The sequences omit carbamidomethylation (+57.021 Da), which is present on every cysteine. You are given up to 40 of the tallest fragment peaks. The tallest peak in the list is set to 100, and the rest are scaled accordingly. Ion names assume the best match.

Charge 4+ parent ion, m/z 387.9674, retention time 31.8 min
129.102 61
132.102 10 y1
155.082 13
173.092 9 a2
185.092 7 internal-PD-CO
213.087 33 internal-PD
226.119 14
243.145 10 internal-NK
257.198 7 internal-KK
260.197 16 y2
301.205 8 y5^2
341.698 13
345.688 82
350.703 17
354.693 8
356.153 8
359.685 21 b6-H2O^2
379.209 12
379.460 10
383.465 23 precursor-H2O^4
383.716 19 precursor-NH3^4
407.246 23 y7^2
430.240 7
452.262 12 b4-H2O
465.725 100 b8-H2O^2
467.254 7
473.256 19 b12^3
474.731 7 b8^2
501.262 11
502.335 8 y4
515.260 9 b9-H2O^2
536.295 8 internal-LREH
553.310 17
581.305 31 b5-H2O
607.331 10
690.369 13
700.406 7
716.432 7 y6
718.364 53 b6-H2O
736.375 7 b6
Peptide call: EALREHPDVNKKI [0.99]
PTMs: none
Calculated mass: 1547.8420 Da
Mass error: -1.0 ppm
Matched intensity: 59%
Termini: one end was not made by the enzyme
Residues whose order the peaks leave open: E1-H6, N10-K11

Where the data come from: The digesting enzyme was Asp-N. Fragment spectra were generated by HCD and measured on Orbitrap Exploris 480.